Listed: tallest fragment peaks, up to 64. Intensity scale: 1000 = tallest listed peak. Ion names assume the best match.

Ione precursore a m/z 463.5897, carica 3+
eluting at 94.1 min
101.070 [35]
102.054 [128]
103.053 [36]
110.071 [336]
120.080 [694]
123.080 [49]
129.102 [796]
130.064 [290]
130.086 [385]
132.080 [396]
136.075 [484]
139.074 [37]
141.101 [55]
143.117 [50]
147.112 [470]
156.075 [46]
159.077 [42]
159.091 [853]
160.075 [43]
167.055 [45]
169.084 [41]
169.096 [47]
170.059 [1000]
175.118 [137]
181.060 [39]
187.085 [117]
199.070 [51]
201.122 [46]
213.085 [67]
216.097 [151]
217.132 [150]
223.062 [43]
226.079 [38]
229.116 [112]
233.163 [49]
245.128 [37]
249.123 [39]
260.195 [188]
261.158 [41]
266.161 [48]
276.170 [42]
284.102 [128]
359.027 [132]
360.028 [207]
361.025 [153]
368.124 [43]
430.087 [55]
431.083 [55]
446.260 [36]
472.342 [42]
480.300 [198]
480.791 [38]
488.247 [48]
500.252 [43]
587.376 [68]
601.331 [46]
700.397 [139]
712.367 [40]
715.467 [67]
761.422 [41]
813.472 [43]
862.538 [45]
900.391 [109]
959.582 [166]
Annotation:
  102.054 Imm-E
  120.080 Imm-F
  129.102 y1-H2O
  130.086 y1-NH3
  147.112 y1
  159.091 Imm-W
  260.195 y2
  284.102 b2-NH3
  472.342 y4
  480.300 y8^2
  488.247 int. PFKD
  587.376 y5
  601.331 int. PFKDL
  700.397 int. PFKDLV
  715.467 y6
  862.538 y7
  900.391 b7-NH3
  959.582 y8
First choice: WNEPFKDLVIK (99%)
Mass error: -2.0 ppm; Share of listed intensity explained: 47%; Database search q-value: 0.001; From protein: UFL1 (MEDL_50598, A0A8S3UB82); Position in protein: 368-378; Observed mass: 1387.747 Da; Order not fixed by the main ion series: W1-E3, L8-V9

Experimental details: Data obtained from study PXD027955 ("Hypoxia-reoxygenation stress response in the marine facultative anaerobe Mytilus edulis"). Species: Mytilus edulis. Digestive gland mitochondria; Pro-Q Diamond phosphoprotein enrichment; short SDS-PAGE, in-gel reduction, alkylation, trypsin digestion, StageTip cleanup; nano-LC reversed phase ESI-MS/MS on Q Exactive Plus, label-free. Recorded for this sample: material: digestive gland mitochondria; extract: phosphoprotein enrichment; treatment: normoxic control. Enzymatic digestion was performed using trypsin.